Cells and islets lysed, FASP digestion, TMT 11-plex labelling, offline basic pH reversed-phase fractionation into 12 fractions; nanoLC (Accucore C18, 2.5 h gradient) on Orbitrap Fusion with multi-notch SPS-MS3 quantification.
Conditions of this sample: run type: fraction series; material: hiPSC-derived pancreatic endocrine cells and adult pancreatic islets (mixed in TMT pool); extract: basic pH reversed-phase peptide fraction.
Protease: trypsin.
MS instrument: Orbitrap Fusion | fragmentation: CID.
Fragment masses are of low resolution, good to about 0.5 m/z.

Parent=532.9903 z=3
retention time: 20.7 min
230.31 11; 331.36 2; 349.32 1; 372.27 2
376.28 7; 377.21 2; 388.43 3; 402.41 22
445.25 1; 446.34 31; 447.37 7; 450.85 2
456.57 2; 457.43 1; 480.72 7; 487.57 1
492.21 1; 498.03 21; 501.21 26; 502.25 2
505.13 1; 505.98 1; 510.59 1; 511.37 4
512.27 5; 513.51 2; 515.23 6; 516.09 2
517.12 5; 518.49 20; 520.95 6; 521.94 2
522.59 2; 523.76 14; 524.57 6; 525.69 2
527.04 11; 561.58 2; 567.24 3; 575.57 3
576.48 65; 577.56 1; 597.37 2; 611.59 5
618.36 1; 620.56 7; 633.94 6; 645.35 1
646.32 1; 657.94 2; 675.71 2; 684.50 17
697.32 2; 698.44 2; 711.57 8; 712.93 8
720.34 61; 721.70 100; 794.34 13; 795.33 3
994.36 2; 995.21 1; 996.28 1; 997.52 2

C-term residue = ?
It is lysine (K).

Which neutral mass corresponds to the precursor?
Applying (m/z − 1.00728) × 3 yields 1595.949 Da.

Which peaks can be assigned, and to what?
[(376.28, "y1 +K[+229.1629]"), (697.32, "y4 +YSA"), (794.34, "y5 +P"), (576.48, "y6^2 +K[+229.1629]"), (633.94, "y7^2 +D"), (446.34, "b2 +[+229.1629]-TD"), (402.41, "b3^2 +K[+229.1629]"), (611.59, "b7^2"), (523.76, "b5-H2O^2 or b5-NH3^2"), (527.04, "precursor-H2O^3"), (377.21, "y1+i"), (795.33, "y5+i")]

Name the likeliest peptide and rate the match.
[+229.1629]-TDK[+229.1629]PYSAK[+229.1629]
Probability: 98%
Runners-up: none in contention

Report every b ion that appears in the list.
b2, b3 and b7.